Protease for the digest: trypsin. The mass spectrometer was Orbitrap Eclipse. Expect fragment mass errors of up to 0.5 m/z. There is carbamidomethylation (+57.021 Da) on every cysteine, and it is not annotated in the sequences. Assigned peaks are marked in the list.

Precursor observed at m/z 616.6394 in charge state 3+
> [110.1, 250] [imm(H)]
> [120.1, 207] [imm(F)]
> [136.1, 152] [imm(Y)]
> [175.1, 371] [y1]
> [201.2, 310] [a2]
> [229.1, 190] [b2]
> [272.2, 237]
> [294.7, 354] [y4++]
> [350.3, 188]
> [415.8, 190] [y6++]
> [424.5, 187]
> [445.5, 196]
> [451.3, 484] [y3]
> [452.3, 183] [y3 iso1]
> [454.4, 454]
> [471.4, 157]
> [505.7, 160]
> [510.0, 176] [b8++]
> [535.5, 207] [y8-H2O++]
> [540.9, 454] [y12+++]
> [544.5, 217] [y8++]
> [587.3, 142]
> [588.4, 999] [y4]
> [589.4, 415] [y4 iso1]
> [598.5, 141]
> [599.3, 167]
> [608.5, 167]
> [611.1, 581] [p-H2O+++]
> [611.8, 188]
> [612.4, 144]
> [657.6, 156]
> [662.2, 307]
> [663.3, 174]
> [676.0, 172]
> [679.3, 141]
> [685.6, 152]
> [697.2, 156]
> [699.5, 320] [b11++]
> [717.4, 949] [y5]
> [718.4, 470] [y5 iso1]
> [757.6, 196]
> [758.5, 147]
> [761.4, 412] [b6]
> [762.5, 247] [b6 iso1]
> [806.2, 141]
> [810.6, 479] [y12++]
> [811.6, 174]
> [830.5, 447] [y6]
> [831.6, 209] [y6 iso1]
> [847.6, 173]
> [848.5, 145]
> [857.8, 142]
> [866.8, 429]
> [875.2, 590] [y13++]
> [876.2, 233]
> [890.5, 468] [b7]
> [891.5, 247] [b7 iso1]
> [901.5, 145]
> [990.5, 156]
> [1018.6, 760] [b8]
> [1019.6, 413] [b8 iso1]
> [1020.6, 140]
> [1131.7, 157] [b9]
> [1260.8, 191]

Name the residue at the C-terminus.
Arginine (R).

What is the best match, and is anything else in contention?
VENRFDEQIEHYLR (secure)

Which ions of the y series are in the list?
y1, y3, y4, y5, y6, y8, y12 and y13.